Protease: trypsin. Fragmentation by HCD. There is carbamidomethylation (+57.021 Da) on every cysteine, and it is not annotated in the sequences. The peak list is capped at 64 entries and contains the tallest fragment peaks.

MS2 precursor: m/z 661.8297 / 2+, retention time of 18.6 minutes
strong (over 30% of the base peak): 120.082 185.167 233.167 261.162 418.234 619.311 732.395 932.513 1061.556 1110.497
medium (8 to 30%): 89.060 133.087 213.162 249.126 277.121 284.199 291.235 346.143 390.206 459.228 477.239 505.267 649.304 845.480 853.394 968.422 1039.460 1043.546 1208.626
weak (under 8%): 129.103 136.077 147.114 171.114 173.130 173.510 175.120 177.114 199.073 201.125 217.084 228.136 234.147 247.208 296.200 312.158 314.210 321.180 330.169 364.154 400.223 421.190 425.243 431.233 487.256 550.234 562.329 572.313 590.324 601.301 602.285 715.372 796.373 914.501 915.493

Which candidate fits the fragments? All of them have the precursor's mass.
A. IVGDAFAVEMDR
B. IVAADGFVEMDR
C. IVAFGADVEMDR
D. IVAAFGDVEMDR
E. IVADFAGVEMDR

B. For the b and y ions, the match counts are 6 for A, 11 for B, 8 for C, 9 for D and 8 for E.

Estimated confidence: 99%
What each peak is:
175.120 → y1 +R
421.190 → y3 +MD
550.234 → y4 +E
649.304 → y5 +V
796.373 → y6 +F
853.394 → y7 +G
968.422 → y8 +D
1039.460 → y9 +A
1110.497 → y10 +A
213.162 → b2 +IV
284.199 → b3 +A
185.167 → a2
120.082 → imm. F